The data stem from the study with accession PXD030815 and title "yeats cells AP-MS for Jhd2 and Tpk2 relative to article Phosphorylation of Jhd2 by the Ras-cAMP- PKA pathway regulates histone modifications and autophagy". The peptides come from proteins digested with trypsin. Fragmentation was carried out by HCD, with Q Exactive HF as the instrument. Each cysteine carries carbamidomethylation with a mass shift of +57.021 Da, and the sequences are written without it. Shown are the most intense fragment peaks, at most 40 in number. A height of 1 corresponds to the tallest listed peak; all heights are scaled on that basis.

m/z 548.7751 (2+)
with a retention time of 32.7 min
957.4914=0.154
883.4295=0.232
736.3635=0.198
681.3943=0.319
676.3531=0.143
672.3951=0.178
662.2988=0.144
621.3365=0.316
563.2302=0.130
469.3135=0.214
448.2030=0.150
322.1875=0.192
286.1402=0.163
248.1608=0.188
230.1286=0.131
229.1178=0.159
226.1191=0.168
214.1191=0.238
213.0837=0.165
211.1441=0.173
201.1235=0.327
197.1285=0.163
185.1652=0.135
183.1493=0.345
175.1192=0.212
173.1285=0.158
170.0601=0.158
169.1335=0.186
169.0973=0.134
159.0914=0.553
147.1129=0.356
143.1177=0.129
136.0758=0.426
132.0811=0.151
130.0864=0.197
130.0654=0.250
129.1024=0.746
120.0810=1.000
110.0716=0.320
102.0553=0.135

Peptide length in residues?
9 residues in total.

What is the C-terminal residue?
R, that is, arginine.

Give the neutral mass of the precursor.
Computed: 1095.536 Da. Method: (m/z − 1.00728) × 2.

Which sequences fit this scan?
VNFDAVEFR
Reliability: near certain

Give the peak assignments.
mz,ion
102.0553,immonium E
120.0810,immonium F
175.1192,y1
214.1191,b2
286.1402,internal-DAV
322.1875,y2
621.3365,y5
736.3635,y6
883.4295,y7